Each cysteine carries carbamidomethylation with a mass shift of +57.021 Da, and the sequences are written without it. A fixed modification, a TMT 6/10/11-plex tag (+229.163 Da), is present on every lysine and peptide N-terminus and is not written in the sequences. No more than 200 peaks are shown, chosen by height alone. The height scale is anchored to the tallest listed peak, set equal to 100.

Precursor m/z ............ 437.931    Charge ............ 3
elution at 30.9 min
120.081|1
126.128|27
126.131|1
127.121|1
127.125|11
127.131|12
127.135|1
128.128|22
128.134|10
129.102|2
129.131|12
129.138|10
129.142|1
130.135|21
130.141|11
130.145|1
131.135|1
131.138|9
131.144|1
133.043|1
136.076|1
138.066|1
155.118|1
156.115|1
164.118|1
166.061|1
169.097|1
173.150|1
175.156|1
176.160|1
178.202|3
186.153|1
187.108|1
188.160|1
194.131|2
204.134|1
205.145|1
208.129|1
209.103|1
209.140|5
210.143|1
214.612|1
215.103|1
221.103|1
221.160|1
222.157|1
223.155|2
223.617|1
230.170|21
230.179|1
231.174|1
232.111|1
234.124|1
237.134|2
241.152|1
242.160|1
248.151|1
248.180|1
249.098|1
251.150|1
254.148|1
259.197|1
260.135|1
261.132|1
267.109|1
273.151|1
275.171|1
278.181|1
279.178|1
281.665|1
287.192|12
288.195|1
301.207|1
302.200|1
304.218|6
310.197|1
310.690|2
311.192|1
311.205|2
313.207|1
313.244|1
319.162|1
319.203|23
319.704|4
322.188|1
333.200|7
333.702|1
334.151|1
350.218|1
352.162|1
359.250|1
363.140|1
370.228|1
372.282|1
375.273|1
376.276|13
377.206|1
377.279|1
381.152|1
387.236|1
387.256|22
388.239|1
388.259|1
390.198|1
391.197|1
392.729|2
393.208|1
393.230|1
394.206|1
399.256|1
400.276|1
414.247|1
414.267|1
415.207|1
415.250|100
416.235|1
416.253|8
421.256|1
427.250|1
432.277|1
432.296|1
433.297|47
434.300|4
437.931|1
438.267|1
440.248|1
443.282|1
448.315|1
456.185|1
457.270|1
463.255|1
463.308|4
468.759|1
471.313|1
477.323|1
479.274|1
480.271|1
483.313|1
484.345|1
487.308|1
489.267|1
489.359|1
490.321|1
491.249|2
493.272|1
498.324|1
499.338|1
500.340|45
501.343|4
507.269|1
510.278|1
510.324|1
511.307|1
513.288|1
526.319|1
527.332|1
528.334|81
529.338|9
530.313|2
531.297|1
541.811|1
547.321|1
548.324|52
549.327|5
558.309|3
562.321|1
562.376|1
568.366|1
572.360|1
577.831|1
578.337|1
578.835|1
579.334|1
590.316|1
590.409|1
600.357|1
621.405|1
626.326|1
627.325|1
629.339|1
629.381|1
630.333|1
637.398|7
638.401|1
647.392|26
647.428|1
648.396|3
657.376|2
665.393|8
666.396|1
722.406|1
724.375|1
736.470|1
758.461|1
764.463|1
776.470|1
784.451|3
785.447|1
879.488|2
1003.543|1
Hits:
  GQLHVDGK (99%)
Formula: C52[13C]8H100N14[15N]2O16
Calculated monoisotopic mass: 1310.7712 Da
Intensity explained: 84%
Backbone bonds with an ion: 7 of 7
Species: Mus musculus
Fragment annotation:
m/z 126.128: tag reporter
m/z 126.131: tag reporter
m/z 127.121: tag reporter
m/z 127.125: tag reporter
m/z 127.131: tag reporter
m/z 127.135: tag reporter
m/z 128.128: tag reporter
m/z 128.134: tag reporter
m/z 129.131: tag reporter
m/z 129.138: tag reporter
m/z 129.142: tag reporter
m/z 130.135: tag reporter
m/z 130.141: tag reporter
m/z 130.145: tag reporter
m/z 131.135: tag reporter
m/z 131.138: tag reporter
m/z 131.144: tag reporter
m/z 187.108: internal VD-CO
m/z 209.140: internal HV-CO
m/z 210.143: internal HV-CO M+1
m/z 215.103: internal VD
m/z 223.155: internal LH-CO
m/z 230.170: cleaved tag
m/z 231.174: cleaved tag M+1
m/z 237.134: internal HV
m/z 251.150: internal LH
m/z 259.197: a1
m/z 287.192: b1
m/z 288.195: b1 M+1
m/z 333.200: b4++
m/z 333.702: b4++ M+1
m/z 350.218: internal LHV
m/z 352.162: internal HVD
m/z 359.250: y1-NH3
m/z 376.276: y1
m/z 377.279: y1 M+1
m/z 387.256: a2
m/z 388.259: a2 M+1
m/z 392.729: y5++
m/z 393.230: y5++ M+1
m/z 415.250: b2
m/z 416.253: b2 M+1
m/z 433.297: y2
m/z 434.300: y2 M+1
m/z 437.931: p+++
m/z 438.267: p+++ M+1
m/z 440.248: b6++
m/z 468.759: b7++
m/z 500.340: a3
m/z 501.343: a3 M+1
m/z 510.324: b3-H2O
m/z 511.307: b3-NH3
m/z 528.334: b3
m/z 529.338: b3 M+1
m/z 530.313: y3-H2O
m/z 531.297: y3-NH3
m/z 548.324: y3
m/z 549.327: y3 M+1
m/z 629.381: y4-H2O
m/z 637.398: a4
m/z 638.401: a4 M+1
m/z 647.392: y4
m/z 648.396: y4 M+1
m/z 665.393: b4
m/z 666.396: b4 M+1
m/z 736.470: a5
m/z 764.463: b5
m/z 784.451: y5
m/z 879.488: b6

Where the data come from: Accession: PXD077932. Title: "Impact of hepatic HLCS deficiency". The analysed material came from Mus musculus. Conditions of this sample: run type: fraction series; material: liver; genotype: Hlcs floxed; time: 24 h fasted; tmt mix: eGFP-injected control and iCre-injected Hlcs liver knockout; fraction: 3. The proteins underwent trypsin digestion. Precursors were fragmented using HCD; instrument: Orbitrap Fusion Lumos.